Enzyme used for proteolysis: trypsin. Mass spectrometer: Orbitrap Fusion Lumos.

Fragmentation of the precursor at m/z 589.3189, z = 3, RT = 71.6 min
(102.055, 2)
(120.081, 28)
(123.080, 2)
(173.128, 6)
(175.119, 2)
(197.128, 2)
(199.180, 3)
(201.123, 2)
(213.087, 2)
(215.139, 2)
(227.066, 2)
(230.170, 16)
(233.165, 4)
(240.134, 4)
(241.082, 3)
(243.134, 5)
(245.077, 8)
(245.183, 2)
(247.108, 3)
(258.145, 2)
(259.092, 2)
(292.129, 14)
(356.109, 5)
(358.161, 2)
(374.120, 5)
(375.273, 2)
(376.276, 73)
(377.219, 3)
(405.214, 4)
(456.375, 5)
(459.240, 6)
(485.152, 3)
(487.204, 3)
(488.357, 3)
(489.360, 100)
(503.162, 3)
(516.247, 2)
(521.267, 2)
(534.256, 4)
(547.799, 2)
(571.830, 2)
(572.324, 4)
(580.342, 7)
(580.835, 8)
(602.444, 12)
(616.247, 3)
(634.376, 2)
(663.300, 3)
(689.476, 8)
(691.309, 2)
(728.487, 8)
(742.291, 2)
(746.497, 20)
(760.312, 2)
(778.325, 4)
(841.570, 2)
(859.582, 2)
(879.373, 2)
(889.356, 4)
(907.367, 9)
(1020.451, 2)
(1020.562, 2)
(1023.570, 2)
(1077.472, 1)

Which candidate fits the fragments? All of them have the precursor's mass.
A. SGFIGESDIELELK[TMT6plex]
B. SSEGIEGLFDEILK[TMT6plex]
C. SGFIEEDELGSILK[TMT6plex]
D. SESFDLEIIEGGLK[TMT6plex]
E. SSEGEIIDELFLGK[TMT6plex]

C, sequence SGFIEEDELGSILK[TMT6plex]. Matching the b and y ions to the spectrum gives 5 for A, 4 for B, 15 for C, 3 for D and 1 for E.

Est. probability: 0.99
Interpreted peaks: {"489.360": "y2", "376.276": "y1", "120.081": "imm. F", "746.497": "y5", "230.170": "cleaved tag", "292.129": "b3", "602.444": "y3", "907.367": "b8", "728.487": "y5-H2O", "245.077": "int ED", "689.476": "y4", "173.128": "int SI-CO", "356.109": "int EED-H2O", "243.134": "int IE", "374.120": "int EED", "778.325": "b7", "889.356": "b8-H2O", "240.134": "int LGS-H2O", "405.214": "b4", "534.256": "b5", "503.162": "int EEDE", "487.204": "int IEED", "377.219": "a4", "241.082": "int EE-H2O", "663.300": "b6", "215.139": "int IE-CO", "760.312": "b7-H2O", "859.582": "y6", "245.183": "y2^2+", "102.055": "imm. E", "358.161": "int DEL", "841.570": "y6-H2O", "201.123": "int SI", "259.092": "int EE", "227.066": "int ED-H2O", "1020.451": "b9", "516.247": "b5-H2O", "879.373": "a8", "258.145": "int LGS", "1077.472": "b10"}